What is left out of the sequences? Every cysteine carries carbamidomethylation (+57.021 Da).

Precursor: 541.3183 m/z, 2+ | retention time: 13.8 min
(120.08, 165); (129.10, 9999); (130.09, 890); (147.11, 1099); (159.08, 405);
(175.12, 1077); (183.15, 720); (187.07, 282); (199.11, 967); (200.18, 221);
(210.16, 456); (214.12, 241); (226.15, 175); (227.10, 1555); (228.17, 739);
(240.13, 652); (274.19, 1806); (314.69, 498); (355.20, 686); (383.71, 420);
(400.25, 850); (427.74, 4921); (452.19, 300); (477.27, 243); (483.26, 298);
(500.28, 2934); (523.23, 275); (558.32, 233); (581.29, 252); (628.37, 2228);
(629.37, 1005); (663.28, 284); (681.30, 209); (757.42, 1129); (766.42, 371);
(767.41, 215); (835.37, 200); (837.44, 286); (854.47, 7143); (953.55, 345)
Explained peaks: 175.12 y1 +R, 274.19 y2 +V, 500.28 y4 +PE, 628.37 y5 +K, 314.69 y5 2+, 757.42 y6 +E, 854.47 y7 +P, 427.74 y7 2+, 477.27 y8 2+ +V, 228.17 b2 +KV, 483.26 y4-NH3, 837.44 y7-NH3, 210.16 b2-H2O, 200.18 a2, 199.11 internal PE-CO, 226.15 internal KP, 227.10 internal PE, 355.20 internal PEK, 581.29 internal PEKPE
Ranked matches:
#1 KVPEKPEVR | 0.99
Mods: none; Chemical formula: C48H84N14O14; Theoretical neutral mass: 1080.6291 Da; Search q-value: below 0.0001; Protein match: Spliceosome associated factor 3, U4/U6 recycling protein (Sart3, Q9JLI8); Protein's organism: Mus musculus; Order not shown by the fragments: P6-E7

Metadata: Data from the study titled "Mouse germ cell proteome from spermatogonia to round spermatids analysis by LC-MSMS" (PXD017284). The sample is from Mus musculus. The sample: material: male germ cells; fraction: fraction 1. Proteins were cut into peptides with trypsin. Note that the data were acquired on Q Exactive HF with HCD fragmentation.